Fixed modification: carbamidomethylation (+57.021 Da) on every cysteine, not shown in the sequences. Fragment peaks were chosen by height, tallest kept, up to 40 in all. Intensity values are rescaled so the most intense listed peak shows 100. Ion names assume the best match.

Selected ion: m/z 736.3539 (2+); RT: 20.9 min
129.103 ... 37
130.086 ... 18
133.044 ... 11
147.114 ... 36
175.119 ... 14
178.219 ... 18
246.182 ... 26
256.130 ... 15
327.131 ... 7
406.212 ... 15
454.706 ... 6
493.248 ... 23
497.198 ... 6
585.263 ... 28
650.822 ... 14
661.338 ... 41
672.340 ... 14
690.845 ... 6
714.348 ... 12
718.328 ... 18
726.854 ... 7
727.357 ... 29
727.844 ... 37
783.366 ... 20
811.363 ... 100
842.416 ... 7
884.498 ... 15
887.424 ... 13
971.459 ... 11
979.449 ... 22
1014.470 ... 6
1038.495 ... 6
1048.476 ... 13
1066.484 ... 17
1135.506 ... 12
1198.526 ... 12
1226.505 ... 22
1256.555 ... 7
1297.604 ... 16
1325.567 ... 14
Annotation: y(1)-H2O (129.103), y(1)-NH3 (130.086), C(cam) immonium (133.044), y(1) (147.114), y(2) (246.182), int PAS (256.130), y(3) (406.212), b(8) 2+ (454.706), y(4) (493.248), b(4)-NH3 (497.198), b(5) (585.263), y(12) 2+ (650.822), y(6) (661.338), p-H2O 2+ (727.357), p-NH3 2+ (727.844), a(7) (783.366), b(7) (811.363), y(8) (887.424), b(9) (979.449), a(10) (1038.495), b(10)-H2O (1048.476), b(10) (1066.484), a(11) (1198.526), b(11) (1226.505), b(12) (1325.567)
Candidate sequences:
1) (+42.01)-EREGAPEPASCVK | weak, 60%
2) another sequence or form | weak, 40%
Neutral mass: 1470.693 Da

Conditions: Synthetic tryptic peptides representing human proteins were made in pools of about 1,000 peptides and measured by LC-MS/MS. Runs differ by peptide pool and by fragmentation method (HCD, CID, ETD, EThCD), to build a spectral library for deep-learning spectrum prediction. Sample conditions: run type: standard; material: synthetic tryptic peptide pool. Note that the data were acquired on Orbitrap Fusion ETD with HCD fragmentation. The peptides are synthetic standards.